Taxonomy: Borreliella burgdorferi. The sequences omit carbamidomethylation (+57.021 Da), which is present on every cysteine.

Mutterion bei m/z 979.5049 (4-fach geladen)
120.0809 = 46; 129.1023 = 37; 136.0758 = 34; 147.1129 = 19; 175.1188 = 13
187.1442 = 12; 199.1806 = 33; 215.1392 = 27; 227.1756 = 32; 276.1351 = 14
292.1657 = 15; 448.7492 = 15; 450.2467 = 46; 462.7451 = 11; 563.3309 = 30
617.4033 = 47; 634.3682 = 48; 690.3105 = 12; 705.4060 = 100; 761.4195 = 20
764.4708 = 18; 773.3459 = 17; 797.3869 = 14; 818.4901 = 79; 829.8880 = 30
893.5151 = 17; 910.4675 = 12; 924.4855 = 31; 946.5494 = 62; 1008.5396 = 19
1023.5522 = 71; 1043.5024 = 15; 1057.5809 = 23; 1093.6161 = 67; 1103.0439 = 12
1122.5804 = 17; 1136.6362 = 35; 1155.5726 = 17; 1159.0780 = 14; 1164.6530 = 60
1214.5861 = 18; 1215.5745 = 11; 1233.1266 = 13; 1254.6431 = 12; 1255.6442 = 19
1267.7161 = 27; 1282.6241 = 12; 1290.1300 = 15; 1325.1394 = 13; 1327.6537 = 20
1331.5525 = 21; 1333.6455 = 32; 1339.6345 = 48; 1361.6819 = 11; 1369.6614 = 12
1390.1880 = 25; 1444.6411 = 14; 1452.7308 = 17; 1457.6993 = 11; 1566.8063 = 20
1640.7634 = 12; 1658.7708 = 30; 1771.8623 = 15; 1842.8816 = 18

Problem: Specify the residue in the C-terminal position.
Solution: It is lysine (K).

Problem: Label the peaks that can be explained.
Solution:
| m/z | ion |
|---|---|
| 1023.5522 | b(8) |
| 1339.6345 | y(11) |
| 617.4033 | y(5) |
| 120.0809 | imm(F) |
| 129.1023 | y(1)-H2O |
| 1136.6362 | b(9) |
| 136.0758 | imm(Y) |
| 199.1806 | a(2) |
| 1333.6455 | y(22)++ |
| 227.1756 | b(2) |
| 924.4855 | b(7) |
| 1390.1880 | y(23)++ |
| 761.4195 | b(6) |
| 147.1129 | y(1) |
| 1008.5396 | y(8) |
| 764.4708 | y(6) |
| 893.5151 | y(7) |
| 1452.7308 | y(12) |
| 1122.5804 | y(9) |
| 1290.1300 | y(21)++ |
| 1771.8623 | b(29)++ |
| 1159.0780 | y(19)++ |
| 1325.1394 | y(22)-NH3++ |
| 1282.6241 | y(10) |
| 187.1442 | y(3)++ |
| 462.7451 | b(7)++ |

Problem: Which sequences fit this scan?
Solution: {"ILYKNEYVLLSDFLEDHKELLGCNN(deam)EFPFLLK": "95%"}

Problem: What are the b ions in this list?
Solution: b2, b6, b7, b8, b9 and b29.